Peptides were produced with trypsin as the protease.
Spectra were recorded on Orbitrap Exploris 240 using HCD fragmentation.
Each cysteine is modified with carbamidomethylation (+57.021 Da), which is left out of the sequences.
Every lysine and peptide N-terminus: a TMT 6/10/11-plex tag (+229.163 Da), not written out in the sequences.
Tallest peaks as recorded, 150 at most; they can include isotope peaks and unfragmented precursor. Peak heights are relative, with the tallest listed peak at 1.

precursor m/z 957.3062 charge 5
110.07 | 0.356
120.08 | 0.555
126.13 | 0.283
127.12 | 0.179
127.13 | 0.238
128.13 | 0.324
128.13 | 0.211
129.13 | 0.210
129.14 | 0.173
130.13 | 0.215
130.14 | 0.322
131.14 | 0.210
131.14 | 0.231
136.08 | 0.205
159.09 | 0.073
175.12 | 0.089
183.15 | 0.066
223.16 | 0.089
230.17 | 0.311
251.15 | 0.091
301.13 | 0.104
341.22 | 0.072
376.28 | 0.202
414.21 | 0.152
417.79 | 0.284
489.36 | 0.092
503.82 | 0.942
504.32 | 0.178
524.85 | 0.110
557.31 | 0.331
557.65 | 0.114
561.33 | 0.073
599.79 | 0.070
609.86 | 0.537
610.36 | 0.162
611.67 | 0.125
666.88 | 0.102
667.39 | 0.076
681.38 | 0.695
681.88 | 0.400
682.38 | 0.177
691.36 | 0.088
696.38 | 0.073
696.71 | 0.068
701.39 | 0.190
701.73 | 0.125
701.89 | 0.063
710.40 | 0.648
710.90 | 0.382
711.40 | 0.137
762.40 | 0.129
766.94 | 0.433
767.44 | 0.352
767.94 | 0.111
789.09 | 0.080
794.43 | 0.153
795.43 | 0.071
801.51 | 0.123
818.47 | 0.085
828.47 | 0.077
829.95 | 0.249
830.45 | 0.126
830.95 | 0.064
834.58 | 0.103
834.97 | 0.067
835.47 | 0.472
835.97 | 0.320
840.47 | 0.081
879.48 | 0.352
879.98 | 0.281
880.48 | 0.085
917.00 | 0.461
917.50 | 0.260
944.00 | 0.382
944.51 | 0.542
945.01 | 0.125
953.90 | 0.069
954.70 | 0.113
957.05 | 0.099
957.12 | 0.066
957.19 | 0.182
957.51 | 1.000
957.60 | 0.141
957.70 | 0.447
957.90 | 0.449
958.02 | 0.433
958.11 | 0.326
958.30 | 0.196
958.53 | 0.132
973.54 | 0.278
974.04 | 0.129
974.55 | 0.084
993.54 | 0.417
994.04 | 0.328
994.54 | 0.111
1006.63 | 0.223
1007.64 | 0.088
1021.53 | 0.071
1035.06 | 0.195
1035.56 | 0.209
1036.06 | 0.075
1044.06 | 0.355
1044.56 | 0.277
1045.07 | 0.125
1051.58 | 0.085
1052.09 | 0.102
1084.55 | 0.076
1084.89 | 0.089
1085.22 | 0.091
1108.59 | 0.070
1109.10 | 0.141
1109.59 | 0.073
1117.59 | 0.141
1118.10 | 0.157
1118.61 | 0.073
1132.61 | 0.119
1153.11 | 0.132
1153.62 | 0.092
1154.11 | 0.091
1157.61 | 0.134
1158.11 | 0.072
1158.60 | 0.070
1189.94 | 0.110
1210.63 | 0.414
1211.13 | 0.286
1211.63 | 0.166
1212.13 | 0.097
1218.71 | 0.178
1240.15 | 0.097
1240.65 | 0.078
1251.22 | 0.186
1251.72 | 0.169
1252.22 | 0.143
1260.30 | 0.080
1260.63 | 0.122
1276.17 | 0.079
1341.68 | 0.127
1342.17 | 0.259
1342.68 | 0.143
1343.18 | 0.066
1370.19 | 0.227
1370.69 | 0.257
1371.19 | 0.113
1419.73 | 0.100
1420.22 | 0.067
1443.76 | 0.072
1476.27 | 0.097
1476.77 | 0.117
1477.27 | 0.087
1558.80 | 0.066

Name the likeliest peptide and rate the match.
FENAAAGNKPEAVEVTFADFDGVLYHISNPNGDKTK - almost certain, 99%

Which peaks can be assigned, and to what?
* 110.07 = imm H
* 120.08 = imm F
* 126.13 = reporter ion
* 127.12 = reporter ion
* 127.13 = reporter ion
* 128.13 = reporter ion
* 128.13 = reporter ion
* 129.13 = reporter ion
* 129.14 = reporter ion
* 130.13 = reporter ion
* 130.14 = reporter ion
* 131.14 = reporter ion
* 131.14 = reporter ion
* 136.08 = imm Y
* 223.16 = internal HI-28
* 230.17 = cleaved tag
* 251.15 = internal HI
* 301.13 = internal YH
* 376.28 = y_1
* 414.21 = internal LYH
* 417.79 = y_3(2+)
* 503.82 = y_5(2+)
* 504.32 = y_5(2+)+i
* 681.38 = b_9(2+)
* 681.88 = b_9(2+)+i
* 682.38 = b_9(2+)+2i
* 691.36 = b_4
* 701.39 = y_9-17(2+)
* 762.40 = b_5
* 794.43 = b_11(2+)
* 829.95 = b_12(2+)
* 830.45 = b_12(2+)+i
* 830.95 = b_12(2+)+2i
* 834.58 = y_3
* 879.48 = b_13(2+)
* 879.98 = b_13(2+)+i
* 880.48 = b_13(2+)+2i
* 944.00 = b_14(2+)
* 944.51 = b_14(2+)+i
* 945.01 = b_14(2+)+2i
* 953.90 = prec-17(5+)
* 993.54 = b_15(2+)
* 994.04 = b_15(2+)+i
* 994.54 = b_15(2+)+2i
* 1006.63 = y_5
* 1007.64 = y_5+i
* 1035.06 = b_16-18(2+)
* 1035.56 = b_16-18(2+)+i
* 1036.06 = b_16-18(2+)+2i
* 1044.06 = b_16(2+)
* 1044.56 = b_16(2+)+i
* 1045.07 = b_16(2+)+2i
* 1084.55 = b_26(3+)
* 1084.89 = b_26(3+)+i
* 1085.22 = b_26(3+)+2i
* 1117.59 = b_17(2+)
* 1118.10 = b_17(2+)+i
* 1118.61 = b_17(2+)+2i
* 1153.11 = b_18(2+)
* 1153.62 = b_18(2+)+i
* 1154.11 = b_18(2+)+2i
* 1210.63 = b_19(2+)
* 1211.13 = b_19(2+)+i
* 1211.63 = b_19(2+)+2i
* 1212.13 = b_19(2+)+3i
* 1341.68 = b_21(2+)
* 1342.17 = b_21(2+)+i
* 1342.68 = b_21(2+)+2i
* 1343.18 = b_21(2+)+3i
* 1370.19 = b_22(2+)
* 1370.69 = b_22(2+)+i
* 1371.19 = b_22(2+)+2i
* 1419.73 = b_23(2+)
* 1476.27 = b_24(2+)
* 1476.77 = b_24(2+)+i
* 1477.27 = b_24(2+)+2i

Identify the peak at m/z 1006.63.
Peak m/z 1006.63 -> y_5: the last 5 residues (GDKTK), charge 1+.

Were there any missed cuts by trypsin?
Cleavage did not occur after K34; the total is 1.

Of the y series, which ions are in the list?
y1, y3 and y5.